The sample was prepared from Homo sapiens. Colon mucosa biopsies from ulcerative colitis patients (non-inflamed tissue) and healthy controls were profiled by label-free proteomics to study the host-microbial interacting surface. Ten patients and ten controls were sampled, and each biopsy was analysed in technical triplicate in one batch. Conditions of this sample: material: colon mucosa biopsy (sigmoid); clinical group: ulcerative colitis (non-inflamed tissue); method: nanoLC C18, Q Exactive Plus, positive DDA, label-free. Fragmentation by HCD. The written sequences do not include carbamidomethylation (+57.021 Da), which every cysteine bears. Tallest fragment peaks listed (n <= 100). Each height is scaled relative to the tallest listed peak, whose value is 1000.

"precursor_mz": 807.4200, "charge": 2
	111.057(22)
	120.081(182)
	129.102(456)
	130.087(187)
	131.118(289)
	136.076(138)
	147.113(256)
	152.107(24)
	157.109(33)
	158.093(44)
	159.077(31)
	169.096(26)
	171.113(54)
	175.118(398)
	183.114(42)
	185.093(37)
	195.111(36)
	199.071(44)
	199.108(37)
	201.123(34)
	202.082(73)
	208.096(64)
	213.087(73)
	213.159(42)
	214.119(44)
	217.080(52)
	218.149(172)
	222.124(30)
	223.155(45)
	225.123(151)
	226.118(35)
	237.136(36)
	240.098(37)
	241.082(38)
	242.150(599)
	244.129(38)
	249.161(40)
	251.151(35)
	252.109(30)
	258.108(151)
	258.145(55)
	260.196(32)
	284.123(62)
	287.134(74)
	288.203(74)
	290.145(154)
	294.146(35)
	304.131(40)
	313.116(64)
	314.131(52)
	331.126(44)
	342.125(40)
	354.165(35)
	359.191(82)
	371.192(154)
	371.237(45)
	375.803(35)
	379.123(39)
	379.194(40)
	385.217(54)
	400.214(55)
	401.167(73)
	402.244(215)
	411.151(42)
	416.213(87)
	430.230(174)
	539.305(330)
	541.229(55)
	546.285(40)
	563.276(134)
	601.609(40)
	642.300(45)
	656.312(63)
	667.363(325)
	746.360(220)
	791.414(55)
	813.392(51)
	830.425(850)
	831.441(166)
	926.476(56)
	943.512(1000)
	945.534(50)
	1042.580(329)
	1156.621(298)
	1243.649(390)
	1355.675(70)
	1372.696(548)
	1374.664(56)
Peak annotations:
  175.12 y_1 +R
  288.20 y_2 +L
  402.24 y_3 +N
  539.31 y_4 +H
  667.36 y_5 +Q
  830.43 y_6 +Y
  943.51 y_7 +L
  1042.58 y_8 +V
  1156.62 y_9 +N
  1243.65 y_10 +S
  1372.70 y_11 +E
  242.15 b_2 +LQ
  371.19 b_3 +E
  157.11 y_1-H2O
  158.09 y_1-NH3
  385.22 y_3-NH3
  813.39 y_6-NH3
  926.48 y_7-NH3
  1355.68 y_11-NH3
  225.12 b_2-NH3
  354.17 b_3-NH3
  199.07 internal-ES-H2O
  202.08 internal-SN
  213.16 internal-VL
  214.12 internal-NV
  217.08 internal-ES
  240.10 internal-QE-H2O
  252.11 internal-HN
  258.11 internal-QE
  313.12 internal-ESN-H2O
  331.13 internal-ESN
  136.08 immonium Y
Peptide call: LQESNVLYQHNLR (confidence 0.99)
Calculated monoisotopic mass: 1612.8322 Da
Precursor error: -4.2 ppm
Matched intensity: 60%
Backbone bonds with an ion: 11 of 12
Stretches of unproven order: L1-Q2